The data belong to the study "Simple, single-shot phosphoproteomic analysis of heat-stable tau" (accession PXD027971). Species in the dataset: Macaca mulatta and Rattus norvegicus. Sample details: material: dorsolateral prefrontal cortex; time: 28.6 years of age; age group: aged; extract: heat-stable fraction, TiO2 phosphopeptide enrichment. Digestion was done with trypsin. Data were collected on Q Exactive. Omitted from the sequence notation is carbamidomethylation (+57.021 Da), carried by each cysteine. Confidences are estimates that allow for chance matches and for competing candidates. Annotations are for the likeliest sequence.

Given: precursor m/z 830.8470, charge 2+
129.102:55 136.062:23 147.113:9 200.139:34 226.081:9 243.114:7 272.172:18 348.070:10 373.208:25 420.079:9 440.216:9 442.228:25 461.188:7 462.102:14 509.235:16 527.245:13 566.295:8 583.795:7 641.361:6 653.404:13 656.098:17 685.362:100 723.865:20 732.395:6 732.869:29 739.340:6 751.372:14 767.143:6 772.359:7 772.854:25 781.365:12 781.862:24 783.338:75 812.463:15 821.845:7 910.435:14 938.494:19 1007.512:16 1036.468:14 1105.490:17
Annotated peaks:
m/z 147.113: y1 +K
m/z 373.208: y3 +PE
m/z 739.340: y6 +AKS[Phospho]
m/z 1036.468: y9 +PAE
m/z 129.102: y1-H2O
m/z 442.228: y4-H3PO4
m/z 641.361: y6-H3PO4
m/z 938.494: y9-H3PO4
m/z 1105.490: y10-H3PO4
m/z 440.216: b4-H2O
m/z 527.245: b5-H3PO4
m/z 781.862: prec-H3PO4(2+)
m/z 821.845: prec-H2O(2+)
Best hit: EEAKS[Phospho]PAEAKS[Phospho]PEK
Posterior probability: 0.90
PTMs: phosphorylation on S5 and phosphorylation on S11; Calculated mass: 1659.6794 Da; Intensity explained: 30%; Backbone bonds with an ion: 4 of 13; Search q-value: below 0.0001; Neutral mass: 1659.679 Da; Residues the ladder does not order: E1-S5, P6-E8, A9-S11, P12-E13